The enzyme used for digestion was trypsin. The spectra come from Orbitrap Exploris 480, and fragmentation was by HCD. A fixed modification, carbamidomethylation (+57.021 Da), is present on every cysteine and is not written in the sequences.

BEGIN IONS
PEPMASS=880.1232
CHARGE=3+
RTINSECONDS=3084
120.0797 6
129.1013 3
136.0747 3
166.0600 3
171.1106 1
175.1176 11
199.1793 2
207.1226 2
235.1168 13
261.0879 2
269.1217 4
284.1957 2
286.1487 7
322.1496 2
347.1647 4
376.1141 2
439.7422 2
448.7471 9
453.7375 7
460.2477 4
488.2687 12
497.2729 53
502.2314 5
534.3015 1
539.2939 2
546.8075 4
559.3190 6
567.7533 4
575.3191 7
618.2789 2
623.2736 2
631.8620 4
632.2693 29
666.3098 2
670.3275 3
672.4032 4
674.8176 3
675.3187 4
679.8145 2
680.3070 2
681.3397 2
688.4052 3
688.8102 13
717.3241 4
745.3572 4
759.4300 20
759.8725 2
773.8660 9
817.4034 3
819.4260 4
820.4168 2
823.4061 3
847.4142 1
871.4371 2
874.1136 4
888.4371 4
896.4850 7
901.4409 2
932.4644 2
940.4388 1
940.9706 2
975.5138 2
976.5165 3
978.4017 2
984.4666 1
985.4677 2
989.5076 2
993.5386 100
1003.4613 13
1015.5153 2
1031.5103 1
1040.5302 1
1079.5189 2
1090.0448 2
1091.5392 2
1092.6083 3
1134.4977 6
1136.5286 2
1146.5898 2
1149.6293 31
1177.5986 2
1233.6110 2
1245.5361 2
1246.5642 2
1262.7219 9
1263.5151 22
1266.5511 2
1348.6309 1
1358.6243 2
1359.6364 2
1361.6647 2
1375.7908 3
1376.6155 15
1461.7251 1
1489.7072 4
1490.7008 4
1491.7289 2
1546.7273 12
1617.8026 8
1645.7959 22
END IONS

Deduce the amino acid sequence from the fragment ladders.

Precursor record: m/z 880.1232 | charge 3+ | neutral mass 2637.348 Da.

Reading from the C-terminal end, the y series starts at water plus a proton (19.018):
y1 175.1176: +156.0998 = R
y3 347.1647: +172.0471 = a gap consistent with D + G
y4 460.2477: +113.0830 = L/I
y5 559.3190: +99.0713 = V
y6 672.4032: +113.0842 = L/I
y7 759.4300: +87.0268 = S
y8 896.4850: +137.0550 = H
y9 993.5386: +97.0536 = P
y10 1092.6083: +99.0697 = V
y11 1149.6293: +57.0210 = G
y12 1262.7219: +113.0926 = L/I
y13 1375.7908: +113.0689 = L/I
From the last y ion up to MH+: 1262.56 = residues left unassigned

b ladder, read from the N-terminal end, beginning with a proton (1.007):
b2 286.1487: +285.1414 = a gap consistent with E + R, or V + W
b? 539.2939: +253.1452 = a gap consistent with P + R
b? 670.3275: +131.0336 = M
b? 817.4034: +147.0759 = F
b? 888.4371: +71.0337 = A
b? 1003.4613: +115.0242 = D
b? 1134.4977: +131.0364 = M
b? 1376.6155: +242.1178 = a gap consistent with E + L/I, or N + Q
b? 1489.7072: +113.0917 = L/I
b? 1546.7273: +57.0201 = G
b? 1645.7959: +99.0686 = V

Joining the ladders at b 1134.4977 and y 1375.7908: 129.07 = E

These steps get as far as {285.1414}{253.1452}MFADMELLGVPHSLVL{172.0471}R, leaving the gaps open. L stands for leucine or isoleucine, which have the same mass.

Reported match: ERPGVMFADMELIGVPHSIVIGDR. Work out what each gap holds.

Gap 285.1414 -> ER (285.144)
Gap 253.1452 -> PGV (253.143)
Gap 172.0471 -> GD (172.048)
Whole peptide: calculated 2637.341 Da, measured 2637.348.

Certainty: 0.98
Assigned peaks: y1 at 175.1176, y3 at 347.1647, y4 at 460.2477, y5 at 559.3190, y6 at 672.4032, y7 at 759.4300, y8 at 896.4850, y8^2 at 448.7471, y9 at 993.5386, y9^2 at 497.2729, y10 at 1092.6083, y10^2 at 546.8075, y11 at 1149.6293, y11^2 at 575.3191, y12 at 1262.7219, y12^2 at 631.8620, y13 at 1375.7908, y13^2 at 688.4052, b2 at 286.1487, b5 at 539.2939, b6 at 670.3275, b7 at 817.4034, b8 at 888.4371, b9 at 1003.4613, b9^2 at 502.2314, b10 at 1134.4977, b10^2 at 567.7533, b11^2 at 632.2693, b12 at 1376.6155, b12^2 at 688.8102, b13 at 1489.7072, b13^2 at 745.3572, b14 at 1546.7273, b14^2 at 773.8660, b15 at 1645.7959, b15^2 at 823.4061, b20^2 at 1090.0448, b21^2 at 1146.5898, y8-H2O^2 at 439.7422, y9-NH3 at 976.5165, y9-H2O^2 at 488.2687, y20-NH3^2 at 1091.5392, b2-NH3 at 269.1217, b11-H2O at 1245.5361, b11-H2O^2 at 623.2736, b12-H2O at 1358.6243, b12-H2O^2 at 679.8145, b12-NH3^2 at 680.3070, b19-H2O^2 at 1031.5103, a12 at 1348.6309, a15 at 1617.8026, prec-H2O^3 at 874.1136, IG internal at 171.1106, PH-CO internal at 207.1226, PH internal at 235.1168, ME internal at 261.0879, LIG internal at 284.1957, PHS internal at 322.1496, DME internal at 376.1141, PHSIV internal at 534.3015, F immonium at 120.0797, b12-H2O M+1 at 1359.6364, b13 M+1 at 1490.7008